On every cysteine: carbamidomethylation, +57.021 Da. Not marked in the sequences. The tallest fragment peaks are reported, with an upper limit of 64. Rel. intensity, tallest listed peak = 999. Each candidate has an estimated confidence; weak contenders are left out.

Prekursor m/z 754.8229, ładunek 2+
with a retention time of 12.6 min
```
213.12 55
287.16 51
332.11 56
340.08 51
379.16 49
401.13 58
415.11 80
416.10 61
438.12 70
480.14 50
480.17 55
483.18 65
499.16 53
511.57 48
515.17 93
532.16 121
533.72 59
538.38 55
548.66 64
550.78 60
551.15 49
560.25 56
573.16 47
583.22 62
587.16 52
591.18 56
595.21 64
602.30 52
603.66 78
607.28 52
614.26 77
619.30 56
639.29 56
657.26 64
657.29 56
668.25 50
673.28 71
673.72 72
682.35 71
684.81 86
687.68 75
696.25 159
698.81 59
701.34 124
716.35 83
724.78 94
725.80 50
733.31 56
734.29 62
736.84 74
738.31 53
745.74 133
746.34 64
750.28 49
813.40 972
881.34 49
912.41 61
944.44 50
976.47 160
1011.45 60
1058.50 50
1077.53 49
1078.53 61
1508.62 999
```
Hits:
#1 NSDDTYPPYSHGR - good
Modified residues: none
Elemental formula: C64H89N19O24
Calculated mass: 1507.6328 Da
Precursor mass error: -1.0 ppm
Explained intensity: 31%
Precursor neutral mass: 1507.631 Da
Order not shown by the fragments: N1-D4, Y9-R13
Peak labels:
```
213.12 55 ?
287.16 51 ?
332.11 56 internal-DDT
340.08 51 ?
379.16 49 ?
401.13 58 ?
415.11 80 b4-NH3
416.10 61 ?
438.12 70 ?
480.14 50 ?
480.17 55 ?
483.18 65 ?
499.16 53 ?
511.57 48 ?
515.17 93 b5-H2O
532.16 121 ?
533.72 59 ?
538.38 55 ?
548.66 64 ?
550.78 60 ?
551.15 49 ?
560.25 56 ?
573.16 47 ?
583.22 62 ?
587.16 52 ?
591.18 56 ?
595.21 64 ?
602.30 52 ?
603.66 78 ?
607.28 52 ?
614.26 77 ?
619.30 56 y5
639.29 56 internal-PPYSHG
657.26 64 ?
657.29 56 ?
668.25 50 a6
673.28 71 ?
673.72 72 ?
682.35 71 ?
684.81 86 ?
687.68 75 ?
696.25 159 b6
698.81 59 ?
701.34 124 ?
716.35 83 y6
724.78 94 ?
725.80 50 ?
733.31 56 ?
734.29 62 ?
736.84 74 ?
738.31 53 ?
745.74 133 ?
746.34 64 ?
750.28 49 ?
813.40 972 y7
881.34 49 ?
912.41 61 ?
944.44 50 ?
976.47 160 y8
1011.45 60 ?
1058.50 50 ?
1077.53 49 y9
1078.53 61 y9 isotope
1508.62 999 ?
```

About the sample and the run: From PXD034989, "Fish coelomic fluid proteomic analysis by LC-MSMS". The peptides come from proteins digested with trypsin. Instrument = timsTOF Pro.